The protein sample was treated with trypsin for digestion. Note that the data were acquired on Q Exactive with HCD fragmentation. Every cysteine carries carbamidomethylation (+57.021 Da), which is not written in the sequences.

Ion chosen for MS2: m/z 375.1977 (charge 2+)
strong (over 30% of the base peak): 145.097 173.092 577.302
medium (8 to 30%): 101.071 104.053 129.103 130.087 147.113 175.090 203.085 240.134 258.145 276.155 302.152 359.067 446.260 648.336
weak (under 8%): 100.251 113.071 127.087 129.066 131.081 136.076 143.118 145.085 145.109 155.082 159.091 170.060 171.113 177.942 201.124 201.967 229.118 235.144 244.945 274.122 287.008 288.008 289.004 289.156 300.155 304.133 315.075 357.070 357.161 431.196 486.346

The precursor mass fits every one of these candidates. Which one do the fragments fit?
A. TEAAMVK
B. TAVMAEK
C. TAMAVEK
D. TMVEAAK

C (TAMAVEK). b and y ions with a match: 2 for A, 6 for B, 8 for C and 2 for D.

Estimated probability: 0.99
Matched peaks:
immonium M: 104.053
y1-H2O: 129.103
y1-NH3: 130.087
int. AV-CO: 143.118
a2: 145.097
y1: 147.113
b2-H2O: 155.082
int. AV: 171.113
b2: 173.092
int. AM-CO: 175.090
int. VE-CO: 201.124
int. AM: 203.085
int. VE: 229.118
y2-H2O: 258.145
int. AMA: 274.122
y2: 276.155
y5++: 289.156
int. AVE: 300.155
int. MAV: 302.152
b3: 304.133
b4-H2O: 357.161
int. MAVE: 431.196
y4: 446.260
y5: 577.302
y6: 648.336